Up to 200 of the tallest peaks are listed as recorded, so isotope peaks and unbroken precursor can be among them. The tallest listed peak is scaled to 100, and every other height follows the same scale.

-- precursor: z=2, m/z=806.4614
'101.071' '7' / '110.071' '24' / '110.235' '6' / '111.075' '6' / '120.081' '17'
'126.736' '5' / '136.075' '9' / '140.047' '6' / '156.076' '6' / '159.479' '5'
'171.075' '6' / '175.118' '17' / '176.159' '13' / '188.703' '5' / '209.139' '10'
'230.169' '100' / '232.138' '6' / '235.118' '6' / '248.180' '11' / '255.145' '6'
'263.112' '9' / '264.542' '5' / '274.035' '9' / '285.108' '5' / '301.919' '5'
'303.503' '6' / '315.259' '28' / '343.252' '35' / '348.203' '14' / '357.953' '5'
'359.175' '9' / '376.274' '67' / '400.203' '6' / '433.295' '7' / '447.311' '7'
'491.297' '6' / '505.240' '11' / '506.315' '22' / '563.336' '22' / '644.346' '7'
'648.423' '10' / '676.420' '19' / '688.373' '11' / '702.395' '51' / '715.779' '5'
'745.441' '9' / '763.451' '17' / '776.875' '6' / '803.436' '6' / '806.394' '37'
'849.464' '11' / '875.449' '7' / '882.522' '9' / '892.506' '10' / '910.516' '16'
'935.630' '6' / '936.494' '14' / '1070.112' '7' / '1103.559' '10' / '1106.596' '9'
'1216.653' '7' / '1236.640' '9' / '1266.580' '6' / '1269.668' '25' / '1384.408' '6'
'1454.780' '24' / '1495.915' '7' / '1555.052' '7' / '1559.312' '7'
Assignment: [+229.1629]-IYGISFPNDK[+229.1629], 99%
Error: +0.5 ppm; Explained intensity: 56%; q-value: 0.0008; Taxon: Nematostella vectensis; Measured neutral mass: 1610.908 Da
What each peak is: 120.081: imm. F; 136.075: imm. Y; 230.169: tag ion; 315.259: a1; 343.252: b1; 376.274: y1; 491.297: y2; 506.315: b2; 563.336: b3; 648.423: a4; 676.420: b4; 702.395: y4; 745.441: b5-H2O; 763.451: b5; 849.464: y5; 882.522: a6; 892.506: b6-H2O; 910.516: b6; 936.494: y6; 1106.596: y8; 1236.640: b9; 1269.668: y9

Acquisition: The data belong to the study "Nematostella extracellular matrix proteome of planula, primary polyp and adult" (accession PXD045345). Species of origin: Nematostella vectensis. Recorded for this sample: material: decellularized mesoglea (extracellular matrix). The proteins were cleaved with trypsin. Measurements were performed with Q Exactive as the instrument.